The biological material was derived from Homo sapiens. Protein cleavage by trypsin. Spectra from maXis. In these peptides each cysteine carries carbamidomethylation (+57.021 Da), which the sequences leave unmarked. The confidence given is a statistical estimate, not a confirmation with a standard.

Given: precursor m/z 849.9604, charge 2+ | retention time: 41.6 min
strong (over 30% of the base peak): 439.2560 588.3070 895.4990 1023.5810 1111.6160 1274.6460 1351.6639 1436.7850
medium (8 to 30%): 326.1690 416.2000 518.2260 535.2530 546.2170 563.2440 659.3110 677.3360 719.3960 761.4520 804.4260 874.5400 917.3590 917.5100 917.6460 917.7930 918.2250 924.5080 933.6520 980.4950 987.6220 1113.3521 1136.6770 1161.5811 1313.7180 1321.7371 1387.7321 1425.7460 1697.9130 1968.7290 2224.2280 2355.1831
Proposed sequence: LDGNYLKPPIPLDLM
Match confidence: strong
Not ruled out: -
Mods: none | Formula: C79H127N17O22S | Share of listed intensity explained: 52% | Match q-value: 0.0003 | Source protein: Prolargin (PRELP, P51888) | Precursor neutral mass: 1697.906 Da | Cleavage: one end was not made by the enzyme | Residues whose order the peaks leave open: L1-Y5, P8-I10, P11-L12, L14-M15
Assigned peaks:
- 588.3070: y(5)
- 895.4990: y(8)
- 1023.5810: y(9)
- 1136.6770: y(10)
- 563.2440: b(5)
- 804.4260: b(7)
- 1111.6160: b(10)
- 1321.7371: b(12)
- 1436.7850: b(13)
- 546.2170: b(5)-NH3
- 659.3110: b(6)-NH3
- 535.2530: a(5)
- 326.1690: internal PLD
- 439.2560: internal IPLD